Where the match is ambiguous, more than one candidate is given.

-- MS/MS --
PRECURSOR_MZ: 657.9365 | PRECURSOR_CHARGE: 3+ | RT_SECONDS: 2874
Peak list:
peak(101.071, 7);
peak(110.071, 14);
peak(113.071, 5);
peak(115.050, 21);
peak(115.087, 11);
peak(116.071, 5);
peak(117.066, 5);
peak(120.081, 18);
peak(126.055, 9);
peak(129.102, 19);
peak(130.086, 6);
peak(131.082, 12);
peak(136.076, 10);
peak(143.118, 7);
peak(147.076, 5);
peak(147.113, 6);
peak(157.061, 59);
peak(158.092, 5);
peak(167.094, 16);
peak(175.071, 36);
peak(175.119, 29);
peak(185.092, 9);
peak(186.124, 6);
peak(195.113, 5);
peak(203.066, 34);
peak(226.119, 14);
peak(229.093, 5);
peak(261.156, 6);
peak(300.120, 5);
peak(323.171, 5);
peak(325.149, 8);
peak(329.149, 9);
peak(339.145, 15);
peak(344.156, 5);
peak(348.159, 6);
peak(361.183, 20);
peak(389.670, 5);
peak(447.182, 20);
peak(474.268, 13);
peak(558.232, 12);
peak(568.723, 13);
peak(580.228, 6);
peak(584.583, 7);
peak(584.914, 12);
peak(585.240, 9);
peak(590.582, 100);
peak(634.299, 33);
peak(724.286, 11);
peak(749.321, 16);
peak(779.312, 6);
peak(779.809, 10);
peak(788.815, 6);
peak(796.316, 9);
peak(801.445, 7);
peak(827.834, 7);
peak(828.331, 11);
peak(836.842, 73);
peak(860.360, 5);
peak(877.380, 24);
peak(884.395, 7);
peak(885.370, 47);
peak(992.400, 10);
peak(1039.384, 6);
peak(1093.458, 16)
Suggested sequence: SDPPQC(cam)H(cam)TDQDC(cam)LGER
Conf.: likely
Observed mass: 1970.788 Da
Interpreted peaks: 101.071 (Imm-Q) | 110.071 (Imm-H) | 158.092 (y1-NH3) | 175.071 (a2) | 175.119 (y1) | 195.113 (int(PP)) | 203.066 (b2) | 226.119 (int(PQ)) | 300.120 (b3) | 323.171 (int(PPQ)) | 344.156 (y3-NH3) | 361.183 (y3) | 474.268 (y4) | 558.232 (y13^3) | 580.228 (int(PQC(cam)H(cam))) | 590.582 (y14^3) | 634.299 (y5) | 724.286 (y11^2) | 749.321 (y6) | 779.312 (y12-H2O^2) | 779.809 (y12-NH3^2) | 827.834 (y13-H2O^2) | 828.331 (y13-NH3^2) | 836.842 (y13^2) | 860.360 (y7-NH3) | 877.380 (y7) | 885.370 (y14^2) | 992.400 (y8) | 1093.458 (y9)

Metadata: The sample was prepared from Homo sapiens. The sample: material: skin stratum corneum (tape strip); clinical group: actinic keratosis lesion. Enzymatic digestion was performed using trypsin. Run on Q Exactive, fragmented with HCD.